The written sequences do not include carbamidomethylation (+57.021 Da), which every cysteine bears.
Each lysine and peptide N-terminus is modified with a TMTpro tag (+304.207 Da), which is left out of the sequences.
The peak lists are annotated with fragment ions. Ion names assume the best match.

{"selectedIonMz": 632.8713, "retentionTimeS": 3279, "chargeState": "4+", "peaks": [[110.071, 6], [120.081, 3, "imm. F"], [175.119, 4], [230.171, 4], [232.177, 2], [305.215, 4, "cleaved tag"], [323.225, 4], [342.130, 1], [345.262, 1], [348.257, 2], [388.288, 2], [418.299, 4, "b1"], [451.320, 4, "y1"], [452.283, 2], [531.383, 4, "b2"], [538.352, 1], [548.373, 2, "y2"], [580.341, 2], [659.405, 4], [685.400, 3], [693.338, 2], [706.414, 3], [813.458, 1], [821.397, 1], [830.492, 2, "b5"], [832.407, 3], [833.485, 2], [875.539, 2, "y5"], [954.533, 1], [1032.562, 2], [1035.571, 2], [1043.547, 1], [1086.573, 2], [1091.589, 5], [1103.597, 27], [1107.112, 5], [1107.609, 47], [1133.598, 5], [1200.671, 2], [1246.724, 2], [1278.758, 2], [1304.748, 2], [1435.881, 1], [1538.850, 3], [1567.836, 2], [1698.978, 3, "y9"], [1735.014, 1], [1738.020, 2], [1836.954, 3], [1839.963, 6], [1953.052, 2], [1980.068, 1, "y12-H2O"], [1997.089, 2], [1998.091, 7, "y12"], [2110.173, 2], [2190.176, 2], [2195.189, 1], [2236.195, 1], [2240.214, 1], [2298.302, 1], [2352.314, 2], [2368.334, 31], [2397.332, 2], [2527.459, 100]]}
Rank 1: LLPSDFDKEGNRPK
Match probability: 90%
Modified residues: only the fixed ones; Error: -0.8 ppm; Backbone bonds with an ion: 6 of 13; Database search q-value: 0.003; Protein match: SH3 domain-containing kinase-binding protein 1 (Sh3kbp1, Q925Q9); Residues: 369-382; Species: Rattus norvegicus; Precursor neutral mass: 2527.456 Da; Residues whose order the peaks leave open: P3-D5, F6-E9, G10-R12

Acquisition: The sample originates from Rattus norvegicus. The sample: material: hippocampus; time: aged (70 weeks old at start); tmt mix: ethanol gavage and water gavage rats; fraction: 12. Proteolytic enzyme: trypsin. The experiment used Q Exactive HF as its mass spectrometer.